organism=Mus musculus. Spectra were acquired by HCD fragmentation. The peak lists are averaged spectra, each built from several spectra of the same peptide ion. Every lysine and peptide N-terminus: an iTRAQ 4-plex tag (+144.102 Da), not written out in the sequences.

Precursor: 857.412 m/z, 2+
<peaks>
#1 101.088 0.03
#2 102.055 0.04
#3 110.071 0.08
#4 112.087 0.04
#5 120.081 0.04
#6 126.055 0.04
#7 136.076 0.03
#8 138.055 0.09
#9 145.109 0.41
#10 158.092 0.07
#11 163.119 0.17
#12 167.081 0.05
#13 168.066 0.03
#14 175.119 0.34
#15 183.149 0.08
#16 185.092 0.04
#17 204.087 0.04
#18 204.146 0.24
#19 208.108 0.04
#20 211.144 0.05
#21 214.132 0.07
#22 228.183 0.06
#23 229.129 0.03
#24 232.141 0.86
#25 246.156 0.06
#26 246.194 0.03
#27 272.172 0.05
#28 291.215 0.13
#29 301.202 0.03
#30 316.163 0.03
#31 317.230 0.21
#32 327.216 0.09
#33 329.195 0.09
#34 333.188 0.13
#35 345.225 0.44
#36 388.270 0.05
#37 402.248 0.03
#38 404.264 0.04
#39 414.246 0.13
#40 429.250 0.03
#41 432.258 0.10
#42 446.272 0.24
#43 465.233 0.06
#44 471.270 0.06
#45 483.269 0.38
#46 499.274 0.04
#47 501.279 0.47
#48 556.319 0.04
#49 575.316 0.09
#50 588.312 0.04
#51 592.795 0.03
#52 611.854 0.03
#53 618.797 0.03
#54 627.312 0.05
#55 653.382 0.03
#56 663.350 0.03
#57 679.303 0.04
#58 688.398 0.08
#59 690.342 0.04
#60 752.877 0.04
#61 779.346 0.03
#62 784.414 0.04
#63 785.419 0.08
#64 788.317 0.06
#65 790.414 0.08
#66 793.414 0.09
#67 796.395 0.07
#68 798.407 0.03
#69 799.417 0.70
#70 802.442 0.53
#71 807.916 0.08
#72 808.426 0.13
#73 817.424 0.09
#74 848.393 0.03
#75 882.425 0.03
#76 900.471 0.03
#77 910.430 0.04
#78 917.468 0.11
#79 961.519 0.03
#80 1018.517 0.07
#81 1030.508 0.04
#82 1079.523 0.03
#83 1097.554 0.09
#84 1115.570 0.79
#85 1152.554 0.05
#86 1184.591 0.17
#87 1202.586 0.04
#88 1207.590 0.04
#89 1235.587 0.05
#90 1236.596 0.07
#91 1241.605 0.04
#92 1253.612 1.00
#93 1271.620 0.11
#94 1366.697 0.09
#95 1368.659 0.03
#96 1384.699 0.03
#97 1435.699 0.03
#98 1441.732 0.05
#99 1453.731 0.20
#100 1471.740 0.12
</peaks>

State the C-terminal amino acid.
R = arginine.

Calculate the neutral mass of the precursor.
That works out to 1712.809 Da: (m/z − 1.00728) × 2.

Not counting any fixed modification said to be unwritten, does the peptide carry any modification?
Yes, it carries phosphorylation on S4.

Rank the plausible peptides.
{"SLSS(ph)PTDNLELSAR": "almost certain, 99%"}

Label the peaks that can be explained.
102.06 [imm E] | 112.09 [imm R-NH3] | 145.11 [whole tag] | 158.09 [y1-NH3+] | 175.12 [y1+] | 204.15 [a1+] | 229.13 [y2-NH3+] | 232.14 [b1+] | 246.16 [y2+] | 316.16 [y3-NH3+] | 317.23 [a2+] | 327.22 [b2-H2O+] | 333.19 [y3+] | 345.23 [b2+] | 404.26 [a3+] | 414.25 [b3-H2O+] | 429.25 [y4-NH3+] | 432.26 [b3+] | 446.27 [y4+] | 501.28 [b4-H3PO4+] | 575.32 [y5+] | 592.80 [y11-H3PO4++] | 688.40 [y6+] | 779.35 [b6-H2O+] | 785.42 [y7-NH3+] | 802.44 [y7+] | 808.43 [p-H3PO4++] | 917.47 [y8+] | 1018.52 [y9+] | 1097.55 [y10-H2O+] | 1115.57 [y10+] | 1184.59 [y11-H3PO4+] | 1271.62 [y12-H3PO4+] | 1384.70 [y13-H3PO4+] | 1441.73 [b13-H3PO4+]

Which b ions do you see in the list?
b1, b2 and b3.